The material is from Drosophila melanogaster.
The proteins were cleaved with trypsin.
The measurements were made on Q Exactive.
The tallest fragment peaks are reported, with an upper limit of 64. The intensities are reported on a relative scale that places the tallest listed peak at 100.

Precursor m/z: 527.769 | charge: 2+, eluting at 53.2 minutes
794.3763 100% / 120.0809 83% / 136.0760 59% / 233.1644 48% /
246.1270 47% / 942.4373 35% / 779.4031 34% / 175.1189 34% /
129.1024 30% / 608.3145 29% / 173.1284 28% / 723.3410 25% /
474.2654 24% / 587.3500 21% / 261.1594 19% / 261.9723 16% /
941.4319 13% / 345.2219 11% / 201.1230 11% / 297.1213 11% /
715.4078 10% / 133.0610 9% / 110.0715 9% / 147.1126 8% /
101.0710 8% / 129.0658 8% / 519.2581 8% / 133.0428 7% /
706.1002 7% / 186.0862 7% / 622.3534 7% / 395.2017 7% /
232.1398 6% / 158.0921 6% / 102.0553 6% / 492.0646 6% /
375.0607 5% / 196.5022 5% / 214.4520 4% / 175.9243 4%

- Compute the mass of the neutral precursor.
  (m/z − 1.00728) × 2 = 1053.523 Da.

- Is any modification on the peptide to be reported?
  No reportable modification.

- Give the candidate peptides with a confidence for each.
  IFADNVYGR (0.99)

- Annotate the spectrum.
  immonium F (120.0809); immonium Y (136.0760); y(1)-NH3 (158.0921); y(1) (175.1189); y(2) (232.1398); a(2) (233.1644); b(2) (261.1594); y(3) (395.2017); p-NH3++ (519.2581); y(5) (608.3145); y(6) (723.3410); y(7) (794.3763)

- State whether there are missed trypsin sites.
  Missed cleavages: none.

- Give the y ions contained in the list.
  y1, y2, y3, y5, y6 and y7.

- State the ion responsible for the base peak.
  mz=794.3763; ion=y(7); description=the last 7 residues (ADNVYGR), charge 1+